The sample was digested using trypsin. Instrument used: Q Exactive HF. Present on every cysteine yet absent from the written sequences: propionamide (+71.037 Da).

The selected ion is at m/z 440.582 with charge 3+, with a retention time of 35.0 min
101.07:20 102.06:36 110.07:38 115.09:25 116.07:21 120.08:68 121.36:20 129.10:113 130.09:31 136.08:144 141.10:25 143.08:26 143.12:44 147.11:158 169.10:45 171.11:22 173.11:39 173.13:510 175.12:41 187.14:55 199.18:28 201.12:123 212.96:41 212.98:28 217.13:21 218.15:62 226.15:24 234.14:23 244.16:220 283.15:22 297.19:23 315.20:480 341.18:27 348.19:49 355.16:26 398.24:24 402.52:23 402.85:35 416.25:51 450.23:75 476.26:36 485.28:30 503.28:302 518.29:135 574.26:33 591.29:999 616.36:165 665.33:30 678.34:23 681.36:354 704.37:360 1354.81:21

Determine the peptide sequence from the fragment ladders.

Precursor m/z = 440.582, charge = 3+, neutral mass = 1318.724 Da.

y ions in order from the C-terminus, measured from water plus a proton (19.018):
y1 147.11: +128.09 = K
y2 218.15: +71.04 = A
y3 315.20: +97.05 = P
y4 416.25: +101.05 = T
y5 503.28: +87.03 = S
y6 616.36: +113.08 = L/I
Going from the last y ion to the whole peptide (MH+): 703.37 = an unread stretch

Reading the b ions from the N-terminus, with a proton (1.007) as the start:
b? 476.26: +475.25 = an unread stretch
b? 591.29: +115.03 = D
b? 704.37: +113.08 = L/I

Putting the steps together: (475.25 Da)DLLSTPAK. This is not a full sequence. I and L are not distinguished.

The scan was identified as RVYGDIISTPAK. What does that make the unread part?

Gap 475.25 -> RVYG (475.254)
The peptide's calculated mass is 1318.725 Da.

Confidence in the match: confident, 99%
Explained peaks:
120.08 → b(2)-NH3++
129.10 → y(1)-H2O
130.09 → y(1)-NH3
136.08 → imm. Y
141.10 → internal PA-CO
147.11 → y(1)
169.10 → internal PA
201.12 → y(2)-NH3
218.15 → y(2)
297.19 → y(3)-H2O
315.20 → y(3)
398.24 → y(4)-H2O
416.25 → y(4)
476.26 → b(4)
485.28 → y(5)-H2O
503.28 → y(5)
574.26 → b(5)-NH3
591.29 → b(5)
616.36 → y(6)
704.37 → b(6)